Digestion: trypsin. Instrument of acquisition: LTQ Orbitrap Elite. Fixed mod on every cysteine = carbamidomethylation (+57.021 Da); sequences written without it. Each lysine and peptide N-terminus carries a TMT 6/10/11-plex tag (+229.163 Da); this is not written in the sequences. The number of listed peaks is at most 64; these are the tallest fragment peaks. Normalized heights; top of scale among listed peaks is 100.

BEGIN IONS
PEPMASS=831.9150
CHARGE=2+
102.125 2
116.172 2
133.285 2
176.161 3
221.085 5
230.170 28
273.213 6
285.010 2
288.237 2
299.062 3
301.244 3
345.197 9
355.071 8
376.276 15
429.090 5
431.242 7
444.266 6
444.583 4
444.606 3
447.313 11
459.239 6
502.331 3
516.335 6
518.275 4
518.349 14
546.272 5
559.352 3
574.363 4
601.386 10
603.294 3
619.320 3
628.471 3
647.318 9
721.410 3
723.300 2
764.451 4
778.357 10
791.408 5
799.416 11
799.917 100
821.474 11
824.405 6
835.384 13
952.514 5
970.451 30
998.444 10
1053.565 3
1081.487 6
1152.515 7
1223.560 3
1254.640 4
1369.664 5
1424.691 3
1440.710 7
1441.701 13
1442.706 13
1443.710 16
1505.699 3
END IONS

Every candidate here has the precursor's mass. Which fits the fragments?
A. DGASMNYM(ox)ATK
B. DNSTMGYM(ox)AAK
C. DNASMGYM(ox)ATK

The peptide is DNSTMGYM(ox)AAK (B). Matched b and y ions: 2 for A, 10 for B and 3 for C.

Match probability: 99%
Ion assignments:
230.170: intact tag
345.197: b1
376.276: y1
431.242: a2
447.313: y2
459.239: b2
518.275: a3
518.349: y3
546.272: b3
601.386: y4-CH4SO
619.320: a4
647.318: b4
764.451: y5-CH4SO
778.357: b5
799.917: p-CH4SO^2
821.474: y6-CH4SO
835.384: b6
952.514: y7-CH4SO
970.451: a7
998.444: b7
1053.565: y8-CH4SO
1081.487: b8-CH4SO
1152.515: b9-CH4SO
1223.560: b10-CH4SO
1254.640: y10-CH4SO